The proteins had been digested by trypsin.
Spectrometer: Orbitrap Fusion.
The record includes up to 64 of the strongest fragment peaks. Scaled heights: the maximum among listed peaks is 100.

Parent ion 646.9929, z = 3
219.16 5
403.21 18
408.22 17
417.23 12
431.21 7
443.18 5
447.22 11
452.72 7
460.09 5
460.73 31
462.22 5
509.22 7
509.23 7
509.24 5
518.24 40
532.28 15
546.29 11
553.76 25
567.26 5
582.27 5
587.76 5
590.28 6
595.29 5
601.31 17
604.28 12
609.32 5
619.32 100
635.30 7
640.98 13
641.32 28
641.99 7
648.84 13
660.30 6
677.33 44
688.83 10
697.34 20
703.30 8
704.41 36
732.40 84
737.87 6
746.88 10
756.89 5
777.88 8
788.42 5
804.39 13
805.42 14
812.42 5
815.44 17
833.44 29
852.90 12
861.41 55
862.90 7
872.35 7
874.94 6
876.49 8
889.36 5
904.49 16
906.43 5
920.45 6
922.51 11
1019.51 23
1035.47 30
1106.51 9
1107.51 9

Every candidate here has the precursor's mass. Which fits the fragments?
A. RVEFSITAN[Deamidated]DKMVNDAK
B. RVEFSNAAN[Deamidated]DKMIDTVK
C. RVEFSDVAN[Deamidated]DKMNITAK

A. Ion matches (b and y): 23 for A, 4 for B and 4 for C.

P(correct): 0.99
Peak labels:
ion	m/z
y7++	403.21
b7-H2O++	408.22
b7++	417.23
y4	447.22
y8++	460.73
y9-H2O++	509.23
y9++	518.24
b4	532.28
y5	546.29
y10++	553.76
y11-H2O++	595.29
b5-H2O	601.31
y11++	604.28
b5	619.32
parent-H2O+++	640.98
parent-NH3+++	641.32
y6-NH3	660.30
y6	677.33
b12-NH3++	688.83
b12++	697.34
a6	704.41
b6	732.40
b13-H2O++	737.87
b13++	746.88
y14++	777.88
y7	805.42
b7-H2O	815.44
b7	833.44
b15-NH3++	852.90
b15++	861.41
a8	876.49
b8	904.49
y8	920.45
b9	1019.51
y9	1035.47
y10	1106.51
y10 isotope	1107.51